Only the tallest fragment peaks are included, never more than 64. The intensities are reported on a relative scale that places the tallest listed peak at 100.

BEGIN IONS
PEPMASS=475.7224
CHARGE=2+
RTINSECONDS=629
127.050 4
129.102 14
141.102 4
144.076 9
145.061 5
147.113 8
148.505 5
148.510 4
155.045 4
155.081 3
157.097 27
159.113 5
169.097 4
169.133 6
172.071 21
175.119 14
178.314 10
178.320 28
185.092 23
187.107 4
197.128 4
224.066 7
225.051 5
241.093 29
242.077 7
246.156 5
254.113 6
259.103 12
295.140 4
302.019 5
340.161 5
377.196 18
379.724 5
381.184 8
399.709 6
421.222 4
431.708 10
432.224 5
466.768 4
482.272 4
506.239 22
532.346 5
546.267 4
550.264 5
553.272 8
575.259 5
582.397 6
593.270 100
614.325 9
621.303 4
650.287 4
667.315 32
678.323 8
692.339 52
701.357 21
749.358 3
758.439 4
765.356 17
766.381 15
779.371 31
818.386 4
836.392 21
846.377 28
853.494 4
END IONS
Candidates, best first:
1) NGSVSEMAR: very strong
Modified residues: none
Elemental formula: C36H63N13O15S
Monoisotopic mass: 949.4287 Da
Precursor error: +1.6 ppm
Neutral mass: 949.430 Da
Ions assigned:
127.050  int(GS-H2O)
144.076  a2
145.061  int(GS)
155.045  b2-NH3
159.113  int(SV-CO)
169.097  int(SV-H2O)
172.071  b2
175.119  y1
187.107  int(SV)
241.093  b3-H2O
242.077  b3-NH3
246.156  y2
259.103  b3
340.161  b4-H2O
377.196  y3
381.184  y7-H2O++
506.239  y4
575.259  y5-H2O
593.270  y5
692.339  y6
779.371  y7
818.386  y8-H2O
836.392  y8
Likely interfering peptide: SPSGAEVM[Oxidation]R (2+), giving b2 185.092, y3 421.222, y4 550.264, y5 621.303, y6 678.323, y7 765.356

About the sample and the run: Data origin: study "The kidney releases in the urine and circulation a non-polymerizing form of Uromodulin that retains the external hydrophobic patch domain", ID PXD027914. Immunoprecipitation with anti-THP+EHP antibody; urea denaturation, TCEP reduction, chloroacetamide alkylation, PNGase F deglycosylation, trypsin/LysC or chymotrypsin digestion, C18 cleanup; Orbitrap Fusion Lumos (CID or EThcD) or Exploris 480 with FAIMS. The sample: organism: Homo sapiens; method: Orbitrap Fusion Lumos, trypsin digest, EThcD. Digestion protease: trypsin. Precursor fragmentation: HCD.